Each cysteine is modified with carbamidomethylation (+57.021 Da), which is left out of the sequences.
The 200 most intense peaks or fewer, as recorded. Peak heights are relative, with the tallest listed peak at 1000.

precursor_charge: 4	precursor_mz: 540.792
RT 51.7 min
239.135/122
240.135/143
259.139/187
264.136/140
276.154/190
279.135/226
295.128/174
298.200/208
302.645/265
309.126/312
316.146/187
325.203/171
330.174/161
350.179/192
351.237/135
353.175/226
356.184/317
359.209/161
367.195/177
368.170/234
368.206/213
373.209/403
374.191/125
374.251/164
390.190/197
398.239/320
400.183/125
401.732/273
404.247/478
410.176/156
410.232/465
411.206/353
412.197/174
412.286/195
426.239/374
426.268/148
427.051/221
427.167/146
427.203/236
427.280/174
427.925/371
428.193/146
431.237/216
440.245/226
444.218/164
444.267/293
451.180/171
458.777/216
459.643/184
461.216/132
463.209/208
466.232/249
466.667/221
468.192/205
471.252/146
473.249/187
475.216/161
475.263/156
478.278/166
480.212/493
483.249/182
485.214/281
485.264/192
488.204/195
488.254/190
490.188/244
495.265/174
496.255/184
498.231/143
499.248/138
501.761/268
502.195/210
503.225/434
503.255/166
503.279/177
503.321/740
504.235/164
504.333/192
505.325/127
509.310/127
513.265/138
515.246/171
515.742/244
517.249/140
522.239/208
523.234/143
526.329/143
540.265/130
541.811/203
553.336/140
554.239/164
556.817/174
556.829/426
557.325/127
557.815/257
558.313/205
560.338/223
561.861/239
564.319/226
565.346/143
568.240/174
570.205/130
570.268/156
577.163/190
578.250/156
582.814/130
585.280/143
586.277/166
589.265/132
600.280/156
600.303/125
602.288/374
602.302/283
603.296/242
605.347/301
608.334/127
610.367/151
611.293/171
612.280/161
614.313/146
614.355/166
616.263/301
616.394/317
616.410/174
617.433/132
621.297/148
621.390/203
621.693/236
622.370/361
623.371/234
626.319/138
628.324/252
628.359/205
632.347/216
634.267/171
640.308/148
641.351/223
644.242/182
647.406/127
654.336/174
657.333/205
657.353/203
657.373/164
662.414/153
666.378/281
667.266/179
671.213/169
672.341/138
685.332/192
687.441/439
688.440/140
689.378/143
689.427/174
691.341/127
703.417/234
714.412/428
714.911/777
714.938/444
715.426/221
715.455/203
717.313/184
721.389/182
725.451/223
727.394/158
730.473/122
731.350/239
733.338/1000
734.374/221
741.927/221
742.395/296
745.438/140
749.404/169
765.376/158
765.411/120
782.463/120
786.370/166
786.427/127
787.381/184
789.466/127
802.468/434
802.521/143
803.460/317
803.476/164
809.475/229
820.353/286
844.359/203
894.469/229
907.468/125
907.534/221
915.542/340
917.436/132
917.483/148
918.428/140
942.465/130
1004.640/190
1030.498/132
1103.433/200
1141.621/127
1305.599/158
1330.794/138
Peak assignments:
  276.154 y2+
  404.247 y3+
  503.321 y4+
  616.394 y5+
  687.441 y6+
  802.468 y7+
  401.732 y7++
  915.542 y8+
  622.370 y11++
  714.412 y13++
  374.191 b3+
  503.225 b4+
  602.302 b5+
  733.338 b6+
  917.436 b8+
  1030.498 b9+
  556.829 y10-H2O++
  657.373 y12-NH3++
  485.214 b4-H2O+
  585.280 b5-NH3+
  488.254 internal-KEVM
  513.265 internal-PSIQS
  688.440 y6+ 13C
  803.476 y7+ 13C
Call: MNKEVMPSIQSLDALVKEK (prob. 0.99)
PTMs: none; Elemental formula: C93H162N24O30S2; Theoretical neutral mass: 2159.1330 Da; Intensity explained: 18%; Bond coverage: 13 of 18; Protein: Gastrokine-1 (GKN1, Q9NS71); Position in protein: 86-104; Species: Homo sapiens; Neutral mass: 2159.139 Da; Order not shown by the fragments: M1-K3, P7-S8, Q10-S11, E18-K19

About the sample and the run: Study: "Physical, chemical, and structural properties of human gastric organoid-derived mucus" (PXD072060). Species in the dataset: Homo sapiens and Sus scrofa domesticus. The peptides result from digestion with trypsin. The peptides were measured on Bruker Daltonics timsTOF series.